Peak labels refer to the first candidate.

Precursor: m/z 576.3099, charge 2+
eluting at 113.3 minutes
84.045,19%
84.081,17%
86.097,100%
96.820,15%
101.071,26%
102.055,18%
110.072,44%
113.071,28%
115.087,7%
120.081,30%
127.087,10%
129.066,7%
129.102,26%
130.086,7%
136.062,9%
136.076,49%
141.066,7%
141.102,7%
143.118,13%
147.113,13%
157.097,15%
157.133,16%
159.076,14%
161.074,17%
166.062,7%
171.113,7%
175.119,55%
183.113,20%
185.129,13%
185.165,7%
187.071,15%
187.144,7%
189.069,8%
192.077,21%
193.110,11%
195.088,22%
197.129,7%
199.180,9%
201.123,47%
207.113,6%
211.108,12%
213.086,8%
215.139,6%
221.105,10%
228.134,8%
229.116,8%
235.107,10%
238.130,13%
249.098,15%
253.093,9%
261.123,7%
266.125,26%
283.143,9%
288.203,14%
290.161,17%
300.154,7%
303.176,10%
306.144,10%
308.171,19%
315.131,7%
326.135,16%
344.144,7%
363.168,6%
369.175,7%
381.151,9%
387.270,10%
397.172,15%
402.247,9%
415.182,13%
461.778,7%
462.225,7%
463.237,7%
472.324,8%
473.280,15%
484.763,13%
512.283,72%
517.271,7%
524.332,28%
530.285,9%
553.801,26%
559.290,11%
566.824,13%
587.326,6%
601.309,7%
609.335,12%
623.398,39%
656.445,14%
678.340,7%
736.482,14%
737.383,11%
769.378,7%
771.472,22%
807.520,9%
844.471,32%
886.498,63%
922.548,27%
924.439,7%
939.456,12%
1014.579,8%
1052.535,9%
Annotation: 175.119 y1 +R; 288.203 y2 +L; 472.324 y4 +AI; 656.445 y6 +AL; 771.472 y7 +D; 886.498 y8 +D; 512.283 y9(2+) +H; 129.066 b1 +[Carbamidomethyl]-A; 266.125 b2 +H; 381.151 b3 +D; 101.071 a1; 238.130 a2; 300.154 internal-DAL; 415.182 internal-DDAL; 86.097 L/I immonium; 110.072 H immonium
Peptide: [Carbamidomethyl]-AHDDALAILR
Posterior probability: 0.75
Not ruled out: AH[Carbamidomethyl]DDALAILR, probability 0.05; other, probability 0.20
The fragments leave the site open.
Observed mass: 1150.605 Da

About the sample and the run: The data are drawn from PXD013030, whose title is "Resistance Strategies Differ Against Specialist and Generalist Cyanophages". Experimental condition: organism: Synechococcus; treatment: uninfected. Protein digestion was performed with trypsin. Precursors were fragmented using HCD; instrument: Q Exactive.